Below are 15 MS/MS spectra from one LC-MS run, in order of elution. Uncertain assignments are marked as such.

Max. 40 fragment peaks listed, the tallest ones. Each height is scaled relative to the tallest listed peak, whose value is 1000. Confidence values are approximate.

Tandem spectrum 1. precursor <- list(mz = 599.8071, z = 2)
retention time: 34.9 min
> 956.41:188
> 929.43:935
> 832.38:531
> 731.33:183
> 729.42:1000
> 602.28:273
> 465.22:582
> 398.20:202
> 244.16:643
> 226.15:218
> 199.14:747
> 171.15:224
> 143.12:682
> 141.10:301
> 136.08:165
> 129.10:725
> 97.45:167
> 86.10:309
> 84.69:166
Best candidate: VVAPTEGGPSER (0.90)
Modifications: none
Molecular formula: C50H83N15O19
Theoretical neutral mass: 1197.5990 Da
Backbone bonds with an ion: 5 of 11
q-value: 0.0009
Species: Chlamydomonas reinhardtii
Stretches of unproven order: G7-R12
Fragment ions: 171.15: a2; 199.14: b2; 465.22: y9^2+; 602.28: y6; 731.33: y7; 832.38: y8; 929.43: y9

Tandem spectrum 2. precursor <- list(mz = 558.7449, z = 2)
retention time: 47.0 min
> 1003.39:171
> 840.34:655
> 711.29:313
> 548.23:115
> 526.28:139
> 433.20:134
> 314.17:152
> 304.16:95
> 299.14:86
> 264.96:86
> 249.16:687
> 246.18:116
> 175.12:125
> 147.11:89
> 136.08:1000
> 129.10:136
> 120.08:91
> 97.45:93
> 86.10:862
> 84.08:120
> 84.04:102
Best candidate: LYEYDEER (0.99)
Modifications: none
Molecular formula: C49H69N11O19
Theoretical neutral mass: 1115.4771 Da
Backbone bonds with an ion: 7 of 7
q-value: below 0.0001
Species: Chlamydomonas reinhardtii
Stretches of unproven order: none
Fragment ions: 84.04: Imm-E-H2O; 86.10: Imm-L/I; 136.08: Imm-Y; 175.12: y1; 249.16: a2; 304.16: y2; 433.20: y3; 548.23: y4; 711.29: y5; 840.34: y6; 1003.39: y7

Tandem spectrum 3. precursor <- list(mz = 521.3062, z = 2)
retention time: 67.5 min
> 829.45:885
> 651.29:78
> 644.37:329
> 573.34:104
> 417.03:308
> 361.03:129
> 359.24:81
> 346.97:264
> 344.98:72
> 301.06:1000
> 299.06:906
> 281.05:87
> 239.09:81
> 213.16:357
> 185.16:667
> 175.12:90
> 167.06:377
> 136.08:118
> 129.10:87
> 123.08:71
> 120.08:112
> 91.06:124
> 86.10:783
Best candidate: LVGQAVDALR (0.99)
Modifications: none
Molecular formula: C45H80N14O14
Theoretical neutral mass: 1040.5978 Da
Backbone bonds with an ion: 5 of 9
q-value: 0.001
Species: Chlamydomonas reinhardtii
Stretches of unproven order: L1-V2, G3-Q4, V6-D7, A8-L9
Fragment ions: 86.10: Imm-L/I; 175.12: y1; 185.16: a2; 213.16: b2; 359.24: y3; 573.34: y5; 644.37: y6; 829.45: y8

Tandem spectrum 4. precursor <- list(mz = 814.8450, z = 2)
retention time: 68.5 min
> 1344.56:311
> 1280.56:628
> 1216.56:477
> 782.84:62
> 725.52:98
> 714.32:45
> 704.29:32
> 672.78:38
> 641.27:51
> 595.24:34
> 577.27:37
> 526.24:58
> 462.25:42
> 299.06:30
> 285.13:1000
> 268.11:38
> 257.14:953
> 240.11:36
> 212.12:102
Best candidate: HFPSTM[Oxidation]GVDDFM[Oxidation]GR (0.60)
Fragment ions: 257.14: a2; 285.13: b2; 462.25: y4-CH4SO; 526.24: y4; 577.27: y5-CH4SO; 641.27: y5; 672.78: y12^2+; 782.84: p-CH4SO^2+; 1280.56: y12-CH4SO; 1344.56: y12

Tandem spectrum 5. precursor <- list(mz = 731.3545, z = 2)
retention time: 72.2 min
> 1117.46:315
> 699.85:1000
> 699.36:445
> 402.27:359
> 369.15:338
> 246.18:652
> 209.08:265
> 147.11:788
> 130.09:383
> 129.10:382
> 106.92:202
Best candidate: RYSM[Oxidation]YVEDGVVK (0.90)
Modifications: oxidation on M4
Molecular formula: C64H100N16O21S
Theoretical neutral mass: 1460.6970 Da
Backbone bonds with an ion: 4 of 11
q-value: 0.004
Species: Chlamydomonas reinhardtii
Stretches of unproven order: R1-D8
Fragment ions: 129.10: y1-H2O; 130.09: y1-NH3; 147.11: y1; 246.18: y2; 402.27: y4; 699.36: p-CH4SO^2+; 1117.46: b9

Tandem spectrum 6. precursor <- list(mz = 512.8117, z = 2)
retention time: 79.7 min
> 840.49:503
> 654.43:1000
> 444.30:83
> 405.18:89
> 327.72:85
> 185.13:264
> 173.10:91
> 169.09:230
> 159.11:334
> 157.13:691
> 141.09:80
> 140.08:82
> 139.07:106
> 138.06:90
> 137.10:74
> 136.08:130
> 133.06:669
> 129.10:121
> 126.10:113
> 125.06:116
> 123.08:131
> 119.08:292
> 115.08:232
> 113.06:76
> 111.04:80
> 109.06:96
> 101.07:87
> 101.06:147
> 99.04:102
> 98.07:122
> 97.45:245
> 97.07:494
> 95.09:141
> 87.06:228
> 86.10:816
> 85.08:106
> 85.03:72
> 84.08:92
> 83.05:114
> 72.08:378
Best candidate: ALGEPLAVVR (0.90)
Modifications: none
Molecular formula: C46H81N13O13
Theoretical neutral mass: 1023.6077 Da
Backbone bonds with an ion: 3 of 9
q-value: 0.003
Species: Chlamydomonas reinhardtii
Stretches of unproven order: A1-L2, G3-E4, P5-L6, A7-R10
Fragment ions: 72.08: Imm-V; 86.10: Imm-L/I; 157.13: a2; 185.13: b2; 327.72: y6^2+; 444.30: y4; 654.43: y6; 840.49: y8

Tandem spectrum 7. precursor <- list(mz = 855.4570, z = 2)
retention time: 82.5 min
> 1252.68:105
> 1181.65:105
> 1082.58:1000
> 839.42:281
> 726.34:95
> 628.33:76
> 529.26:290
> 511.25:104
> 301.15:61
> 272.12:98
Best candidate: SGLAEAVPVGGSQAELPK (0.60)
Fragment ions: 272.12: internal AEA; 301.15: internal VGGS; 511.25: b6-H2O; 529.26: b6; 628.33: b7; 1082.58: y11; 1181.65: y12; 1252.68: y13

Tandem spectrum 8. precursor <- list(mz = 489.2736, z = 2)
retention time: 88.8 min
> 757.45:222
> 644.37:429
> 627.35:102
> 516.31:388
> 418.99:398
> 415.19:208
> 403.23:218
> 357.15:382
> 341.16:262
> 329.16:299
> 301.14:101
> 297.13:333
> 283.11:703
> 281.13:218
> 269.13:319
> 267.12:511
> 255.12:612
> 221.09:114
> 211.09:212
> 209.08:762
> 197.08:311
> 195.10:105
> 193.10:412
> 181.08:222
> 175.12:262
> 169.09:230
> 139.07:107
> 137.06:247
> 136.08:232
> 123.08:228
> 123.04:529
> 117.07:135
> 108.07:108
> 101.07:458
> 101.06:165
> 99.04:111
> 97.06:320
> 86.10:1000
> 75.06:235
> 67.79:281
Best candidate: GYIQLLDR (0.99)
Modifications: none
Molecular formula: C44H72N12O13
Theoretical neutral mass: 976.5342 Da
Backbone bonds with an ion: 5 of 7
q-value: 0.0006
Species: Chlamydomonas reinhardtii
Stretches of unproven order: G1-Y2, L6-D7
Fragment ions: 86.10: Imm-L/I; 101.07: Imm-Q; 136.08: Imm-Y; 175.12: y1; 193.10: a2; 221.09: b2; 403.23: y3; 516.31: y4; 627.35: y5-NH3; 644.37: y5; 757.45: y6

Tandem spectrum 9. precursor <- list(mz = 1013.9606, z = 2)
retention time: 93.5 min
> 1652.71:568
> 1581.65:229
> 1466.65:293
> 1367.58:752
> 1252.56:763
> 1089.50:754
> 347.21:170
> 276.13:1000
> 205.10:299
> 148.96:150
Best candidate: GFAVADVDYGGSTGYGTAYR (0.90)
Modifications: none
Molecular formula: C90H127N23O31
Theoretical neutral mass: 2025.9068 Da
Backbone bonds with an ion: 7 of 19
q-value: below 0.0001
Species: Chlamydomonas reinhardtii
Stretches of unproven order: G1-F2, A5-D6, G10-R20
Fragment ions: 205.10: b2; 276.13: b3; 1089.50: y11; 1252.56: y12; 1367.58: y13; 1466.65: y14; 1652.71: y16

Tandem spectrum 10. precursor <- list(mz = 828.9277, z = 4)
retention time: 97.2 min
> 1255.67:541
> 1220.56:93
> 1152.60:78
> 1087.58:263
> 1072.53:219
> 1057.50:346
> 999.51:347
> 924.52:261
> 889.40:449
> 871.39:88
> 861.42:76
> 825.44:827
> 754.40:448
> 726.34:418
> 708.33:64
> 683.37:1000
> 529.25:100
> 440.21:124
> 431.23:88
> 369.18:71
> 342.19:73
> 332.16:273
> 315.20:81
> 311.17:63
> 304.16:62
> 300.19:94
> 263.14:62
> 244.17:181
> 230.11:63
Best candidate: VVTLSAADNQVAPPSASSQAYPAYVAAPAAEAPK (0.90)
Modifications: none
Molecular formula: C147H230N38O49
Theoretical neutral mass: 3311.6674 Da
Backbone bonds with an ion: 11 of 33
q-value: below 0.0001
Species: Chlamydomonas reinhardtii
Stretches of unproven order: V1-T3, L4-Q10, V11-A12, P13-Y21, P22-A23, P28-E31, P33-K34
Fragment ions: 230.11: internal SAA; 244.17: y2; 263.14: internal YV; 300.19: b3; 311.17: internal AAPA; 315.20: y3; 332.16: internal AYP; 342.19: y7^2+; 369.18: internal PAAE; 431.23: internal PAYV; 440.21: internal PPSAS; 683.37: y7; 754.40: y8; 825.44: y9; 924.52: y10; 999.51: b10; 1072.53: y22^2+; 1087.58: y11; 1152.60: b12-NH3; 1255.67: y13

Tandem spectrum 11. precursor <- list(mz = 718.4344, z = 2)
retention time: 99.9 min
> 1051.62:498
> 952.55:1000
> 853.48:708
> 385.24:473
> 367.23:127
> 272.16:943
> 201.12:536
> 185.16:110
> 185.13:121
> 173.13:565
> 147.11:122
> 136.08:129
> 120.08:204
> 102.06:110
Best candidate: SIALVVGSAHLAGLK (0.90)
Modifications: none
Molecular formula: C65H114N18O18
Theoretical neutral mass: 1434.8558 Da
Backbone bonds with an ion: 6 of 14
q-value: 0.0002
Species: Chlamydomonas reinhardtii
Stretches of unproven order: S1-I2, G7-L14
Fragment ions: 147.11: y1; 173.13: a2; 185.13: internal IA; 201.12: b2; 272.16: b3; 367.23: b4-H2O; 385.24: b4; 853.48: y9; 952.55: y10; 1051.62: y11

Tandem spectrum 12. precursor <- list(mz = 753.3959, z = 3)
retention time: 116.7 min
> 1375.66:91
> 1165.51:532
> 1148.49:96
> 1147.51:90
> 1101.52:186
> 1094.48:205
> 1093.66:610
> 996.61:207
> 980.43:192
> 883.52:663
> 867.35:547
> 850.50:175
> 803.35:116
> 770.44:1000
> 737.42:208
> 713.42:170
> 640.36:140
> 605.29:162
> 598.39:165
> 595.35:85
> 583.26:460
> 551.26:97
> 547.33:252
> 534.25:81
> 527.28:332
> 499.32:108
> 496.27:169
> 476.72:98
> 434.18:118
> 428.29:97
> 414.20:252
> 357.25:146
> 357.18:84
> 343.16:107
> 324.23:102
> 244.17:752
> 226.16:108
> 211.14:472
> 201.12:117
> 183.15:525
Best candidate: KFEEAM[Oxidation]DINAPLLGDVAALPK (0.99)
Modifications: oxidation on M6
Molecular formula: C101H164N24O32S
Theoretical neutral mass: 2257.1664 Da
Backbone bonds with an ion: 15 of 20
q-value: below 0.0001
Species: Chlamydomonas reinhardtii
Stretches of unproven order: K1-E4, M6-D7, P20-K21
Fragment ions: 183.15: internal PL-CO; 211.14: internal PL; 226.16: y2-H2O; 244.17: y2; 324.23: internal PLL; 343.16: internal DIN; 357.18: internal DVAA; 357.25: y3; 414.20: internal DINA; 428.29: y4; 434.18: b7^2+; 496.27: internal PLLGD; 499.32: y5; 534.25: b4; 547.33: y11^2+; 583.26: b10^2+; 595.35: internal PLLGDV; 598.39: y6; 605.29: b5; 713.42: y7; 770.44: y8; 803.35: b7-CH4SO; 867.35: b7; 883.52: y9; 980.43: b8; 996.61: y10; 1093.66: y11; 1094.48: b9; 1101.52: b10-CH4SO; 1147.51: b10-H2O; 1148.49: b10-NH3; 1165.51: b10; 1375.66: b12

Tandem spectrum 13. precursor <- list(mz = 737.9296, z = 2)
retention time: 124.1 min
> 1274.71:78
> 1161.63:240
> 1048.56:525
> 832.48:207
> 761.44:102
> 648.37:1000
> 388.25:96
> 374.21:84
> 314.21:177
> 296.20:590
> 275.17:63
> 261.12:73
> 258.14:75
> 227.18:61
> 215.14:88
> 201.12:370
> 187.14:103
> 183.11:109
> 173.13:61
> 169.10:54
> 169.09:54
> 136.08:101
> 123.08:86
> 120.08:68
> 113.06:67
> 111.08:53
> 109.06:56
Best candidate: VTILSEALPYLQK (0.99)
Modifications: none
Molecular formula: C69H115N15O20
Theoretical neutral mass: 1473.8443 Da
Backbone bonds with an ion: 8 of 12
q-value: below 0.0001
Species: Chlamydomonas reinhardtii
Stretches of unproven order: V1-T2, S5-E6, P9-Y10, Q12-K13
Fragment ions: 136.08: Imm-Y; 173.13: a2; 183.11: b2-H2O; 187.14: internal TI-CO; 201.12: b2; 215.14: internal TI; 227.18: internal IL; 258.14: y2-NH3; 261.12: internal PY; 275.17: y2; 296.20: b3-H2O; 314.21: b3; 374.21: internal LPY; 388.25: y3; 648.37: y5; 761.44: y6; 832.48: y7; 1048.56: y9; 1161.63: y10; 1274.71: y11

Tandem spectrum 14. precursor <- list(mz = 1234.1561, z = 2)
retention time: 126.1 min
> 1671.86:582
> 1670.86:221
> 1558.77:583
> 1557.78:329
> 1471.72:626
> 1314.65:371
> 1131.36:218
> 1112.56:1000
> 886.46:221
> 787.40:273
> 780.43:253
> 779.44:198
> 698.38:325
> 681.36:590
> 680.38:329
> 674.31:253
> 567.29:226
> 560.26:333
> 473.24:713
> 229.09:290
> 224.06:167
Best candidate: NGGLATALVLSGVTTPEVLNSPDNK (0.90)
Modifications: none
Molecular formula: C106H179N29O38
Theoretical neutral mass: 2466.2966 Da
Backbone bonds with an ion: 11 of 24
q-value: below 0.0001
Stretches of unproven order: N1-G3, L4-L8, S11-V13, P16-E17, P22-K25
Fragment ions: 229.09: b3; 473.24: y4; 560.26: y5; 567.29: b7-H2O; 674.31: y6; 680.38: b8-H2O; 681.36: b8-NH3; 698.38: b8; 779.44: b9-H2O; 780.43: b9-NH3; 787.40: y7; 886.46: y8; 1112.56: y10; 1314.65: y12; 1557.78: y15; 1558.77: y15 isotope; 1670.86: y16

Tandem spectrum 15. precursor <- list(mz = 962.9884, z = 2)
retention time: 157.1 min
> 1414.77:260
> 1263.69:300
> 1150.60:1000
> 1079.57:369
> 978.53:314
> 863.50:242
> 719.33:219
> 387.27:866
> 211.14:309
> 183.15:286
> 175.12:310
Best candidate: AGLSADM[Oxidation]LATDLAEYLVR (0.90)
Modifications: oxidation on M7
Molecular formula: C83H137N21O29S
Theoretical neutral mass: 1923.9612 Da
Backbone bonds with an ion: 7 of 17
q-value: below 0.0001
Stretches of unproven order: A1-M7, L12-Y15, L16-V17
Fragment ions: 175.12: y1; 387.27: y3; 863.50: y7; 978.53: y8; 1079.57: y9; 1150.60: y10; 1263.69: y11

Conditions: Origin (species): Chlamydomonas reinhardtii. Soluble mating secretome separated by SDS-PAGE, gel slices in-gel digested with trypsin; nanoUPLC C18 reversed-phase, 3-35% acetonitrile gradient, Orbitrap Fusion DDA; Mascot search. Recorded for this sample: material: soluble secretome of mating gametes; extract: SDS-PAGE gel slice, tryptic digest. Digestion of the proteins employed trypsin. MS used: Orbitrap Fusion.